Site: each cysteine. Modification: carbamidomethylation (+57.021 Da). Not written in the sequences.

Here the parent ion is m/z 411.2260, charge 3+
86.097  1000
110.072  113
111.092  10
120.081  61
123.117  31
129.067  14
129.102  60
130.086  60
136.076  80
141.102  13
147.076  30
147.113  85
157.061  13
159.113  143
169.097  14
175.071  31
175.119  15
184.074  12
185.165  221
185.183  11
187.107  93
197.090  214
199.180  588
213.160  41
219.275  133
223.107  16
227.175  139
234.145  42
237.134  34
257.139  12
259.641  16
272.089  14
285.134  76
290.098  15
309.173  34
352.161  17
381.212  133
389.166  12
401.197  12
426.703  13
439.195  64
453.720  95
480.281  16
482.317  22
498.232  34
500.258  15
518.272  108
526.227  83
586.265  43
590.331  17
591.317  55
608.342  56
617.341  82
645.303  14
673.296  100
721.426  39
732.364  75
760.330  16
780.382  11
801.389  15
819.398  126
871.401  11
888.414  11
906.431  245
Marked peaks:
m/z 147.113: y1+
m/z 234.145: y2+
m/z 381.212: y3+
m/z 518.272: y4+
m/z 259.641: y4++
m/z 617.341: y5+
m/z 309.173: y5++
m/z 732.364: y6+
m/z 819.398: y7+
m/z 906.431: y8+
m/z 453.720: y8++
m/z 227.175: b2+
m/z 129.102: y1-H2O+
m/z 130.086: y1-NH3+
m/z 500.258: y4-H2O+
m/z 801.389: y7-H2O+
m/z 401.197: y7-H2O++
m/z 888.414: y8-H2O+
m/z 199.180: a2+
m/z 147.076: int. SS-CO
m/z 157.061: int. SS-H2O
m/z 159.113: int. VS-CO
m/z 169.097: int. VS-H2O
m/z 175.071: int. SS
m/z 185.165: int. IV-CO
m/z 187.107: int. VS
m/z 213.160: int. IV
m/z 237.134: int. VH
m/z 257.139: int. HF-CO
m/z 272.089: int. SSD-H2O
m/z 285.134: int. HF
m/z 290.098: int. SSD
m/z 352.161: int. DVH
m/z 389.166: int. VSSD
m/z 439.195: int. SDVH
m/z 86.097: Imm-L/I
m/z 110.072: Imm-H
m/z 120.081: Imm-F
Suggested sequence: LIVSSDVHFSK (prob. 0.99)
PTMs: none; Molecular formula: C56H90N14O17; Theoretical neutral mass: 1230.6608 Da; Precursor mass error: -3.8 ppm; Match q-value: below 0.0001; Protein's organism: Drosophila melanogaster; Measured neutral mass: 1230.656 Da

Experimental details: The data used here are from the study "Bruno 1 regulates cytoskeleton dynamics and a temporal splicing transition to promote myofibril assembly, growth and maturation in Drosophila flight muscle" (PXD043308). The analysed material came from Drosophila melanogaster. Experimental condition: material: flight muscle. Protein digestion was performed with trypsin. The peptide ions were fragmented by HCD; the mass spectrometer was Q Exactive HF.